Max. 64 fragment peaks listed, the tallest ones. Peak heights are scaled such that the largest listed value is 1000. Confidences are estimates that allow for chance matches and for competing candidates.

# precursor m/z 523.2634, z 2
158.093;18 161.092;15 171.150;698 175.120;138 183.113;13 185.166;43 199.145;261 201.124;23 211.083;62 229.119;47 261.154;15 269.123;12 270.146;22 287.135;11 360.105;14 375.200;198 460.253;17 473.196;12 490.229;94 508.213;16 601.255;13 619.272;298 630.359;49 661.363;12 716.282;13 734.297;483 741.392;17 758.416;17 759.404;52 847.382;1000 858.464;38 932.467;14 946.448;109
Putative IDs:
  VVLDEDAER | 0.99
Formula: C43H72N12O18
Monoisotopic mass: 1044.5088 Da
Precursor mass error: +3.3 ppm
Taxon: Brucella abortus
Precursor neutral mass: 1044.512 Da
Order taken from the database: A7-E8
Matched peaks:
158.093 → y1-17
171.150 → a2
175.120 → y1
199.145 → b2
201.124 → internal-LD-28
229.119 → internal-LD
287.135 → y2-17
360.105 → internal-DED
375.200 → y3
473.196 → y4-17
490.229 → y4
601.255 → y5-18
619.272 → y5
716.282 → y6-18
734.297 → y6
847.382 → y7
946.448 → y8
Likely interfering peptide: TSVEGLAQGGK/2 at m/z 523.78, with y3 261.154, y5 460.253, y7 630.359, y8 759.404

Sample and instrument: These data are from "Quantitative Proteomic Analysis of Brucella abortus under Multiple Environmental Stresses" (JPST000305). The sample was obtained from Brucella abortus. Enzymatic digestion was performed using trypsin. MS used: Q Exactive.